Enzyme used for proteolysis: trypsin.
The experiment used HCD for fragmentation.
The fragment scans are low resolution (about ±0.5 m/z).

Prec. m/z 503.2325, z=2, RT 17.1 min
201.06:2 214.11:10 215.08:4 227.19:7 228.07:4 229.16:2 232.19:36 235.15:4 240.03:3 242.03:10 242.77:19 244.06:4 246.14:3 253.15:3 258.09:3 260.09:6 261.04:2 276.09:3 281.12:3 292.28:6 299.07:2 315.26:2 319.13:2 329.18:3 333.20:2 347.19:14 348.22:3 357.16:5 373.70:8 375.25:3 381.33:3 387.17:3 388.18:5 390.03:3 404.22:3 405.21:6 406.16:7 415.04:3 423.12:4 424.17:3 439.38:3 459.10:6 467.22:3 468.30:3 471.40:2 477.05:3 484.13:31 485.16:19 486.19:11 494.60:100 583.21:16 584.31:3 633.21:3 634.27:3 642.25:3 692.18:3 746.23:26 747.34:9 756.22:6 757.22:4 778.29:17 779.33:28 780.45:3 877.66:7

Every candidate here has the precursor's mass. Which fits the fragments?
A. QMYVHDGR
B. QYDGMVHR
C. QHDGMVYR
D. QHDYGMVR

A
Compare the matched b and y ions: 12 for A, 3 for B, 3 for C and 4 for D.

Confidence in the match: almost certain, 99%
Assigned peaks:
- 214.11: y2-H2O
- 232.19: y2 or a2
- 242.03: b2-H2O
- 242.77: y4 2+
- 260.09: b2
- 329.18: y3-H2O
- 347.19: y3
- 405.21: b3-H2O
- 406.16: b3-NH3
- 423.12: b3
- 467.22: y4-NH3
- 484.13: y4
- 494.60: precursor-H2O 2+
- 583.21: y5
- 584.31: y5 M+1
- 642.25: b5-NH3
- 746.23: y6
- 747.34: y6 M+1
- 756.22: b6-H2O